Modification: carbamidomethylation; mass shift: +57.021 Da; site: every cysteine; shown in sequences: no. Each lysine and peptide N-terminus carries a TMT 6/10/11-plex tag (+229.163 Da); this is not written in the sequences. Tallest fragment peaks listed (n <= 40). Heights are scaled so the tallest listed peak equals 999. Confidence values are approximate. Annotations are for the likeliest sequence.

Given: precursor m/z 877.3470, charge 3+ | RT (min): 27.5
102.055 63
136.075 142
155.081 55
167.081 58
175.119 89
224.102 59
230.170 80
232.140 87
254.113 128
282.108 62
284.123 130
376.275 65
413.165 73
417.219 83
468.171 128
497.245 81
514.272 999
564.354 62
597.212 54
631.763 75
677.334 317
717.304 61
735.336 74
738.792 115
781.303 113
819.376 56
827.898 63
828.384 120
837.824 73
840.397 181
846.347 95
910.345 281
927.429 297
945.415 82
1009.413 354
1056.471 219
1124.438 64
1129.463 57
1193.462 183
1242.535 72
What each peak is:
175.119	y1 +R
232.140	y2 +G
417.219	y4 +GQ
514.272	y5 +P
677.334	y6 +Y
840.397	y7 +Y
927.429	y8 +S
1056.471	y9 +E
1242.535	y11 +GE
781.303	b4
910.345	b5 +E
1009.413	b6 +V
1124.438	b7 +D
497.245	y5-NH3
717.304	b4-CH4SO
846.347	b5-CH4SO
945.415	b6-CH4SO
1193.462	b8-H3PO4
155.081	internal PG
284.123	internal PGE
413.165	internal PGEE
102.055	imm E
136.075	imm Y
230.170	intact tag
Peptide call: CM[+15.9949]EDEVDS[+79.9663]PGEESYYPGQGR
Est. probability: 99%
Next best: n/a
Calculated mass: 2629.0189 Da
Mass error: +0.1 ppm
Explained intensity: 77%
Cleavages seen: 13 of 19
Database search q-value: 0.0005
Taxon: Danio rerio
Measured neutral mass: 2629.019 Da

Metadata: organism=Danio rerio. Conditions of this sample: material: liver; extract: IMAC phosphopeptide enrichment; tmt mix: wild type and elovl6 knockout livers. The peptides come from proteins digested with trypsin. Which instrument and fragmentation? Q Exactive Plus and HCD.